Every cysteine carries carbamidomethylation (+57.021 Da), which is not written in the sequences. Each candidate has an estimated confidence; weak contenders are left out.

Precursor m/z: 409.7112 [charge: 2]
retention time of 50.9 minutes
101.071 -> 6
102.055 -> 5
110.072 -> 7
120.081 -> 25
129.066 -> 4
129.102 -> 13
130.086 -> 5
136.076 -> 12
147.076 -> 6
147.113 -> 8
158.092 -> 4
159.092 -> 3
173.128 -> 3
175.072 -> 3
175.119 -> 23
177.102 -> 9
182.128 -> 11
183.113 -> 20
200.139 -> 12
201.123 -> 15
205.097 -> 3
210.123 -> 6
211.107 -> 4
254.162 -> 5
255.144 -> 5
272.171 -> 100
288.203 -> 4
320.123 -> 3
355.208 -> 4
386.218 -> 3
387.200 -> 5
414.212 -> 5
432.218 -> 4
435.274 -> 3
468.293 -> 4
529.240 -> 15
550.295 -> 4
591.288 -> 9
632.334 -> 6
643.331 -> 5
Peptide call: QVGFDPR
Match probability: 99%
Lower-ranked matches: -
Modifications: none | Theoretical neutral mass: 817.4083 Da | Mass error: -0.5 ppm | Intensity explained: 60% | Bond coverage: 4 of 6 | Source protein: Beta-1,4 N-acetylgalactosaminyltransferase 1 (B4galnt1, Q09200) | Residues: 448-454 | Species: Mus musculus | Neutral mass: 817.408 Da
Labelled peaks: 175.119 (y1) | 272.171 (y2) | 387.200 (y3) | 591.288 (y5) | 158.092 (y1-NH3) | 255.144 (y2-NH3) | 210.123 (b2-H2O) | 211.107 (b2-NH3) | 414.212 (b4-H2O) | 529.240 (b5-H2O) | 101.071 (a1) | 200.139 (a2) | 177.102 (GF-CO internal) | 205.097 (GF internal) | 320.123 (GFD internal) | 120.081 (imm. F)
Probably mixed in: RPTLQSLQER/3 at m/z 409.90, with 254.162 (b2) | 355.208 (b3) | 432.218 (y3) | 468.293 (b4) | 632.334 (y5)

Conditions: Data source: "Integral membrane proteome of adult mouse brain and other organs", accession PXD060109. The sample is from Mus musculus. Sample conditions: genotype: wild type; material: spleen; extract: integral membrane fraction (carbonate-extracted); time: adult. Digestion was done with trypsin.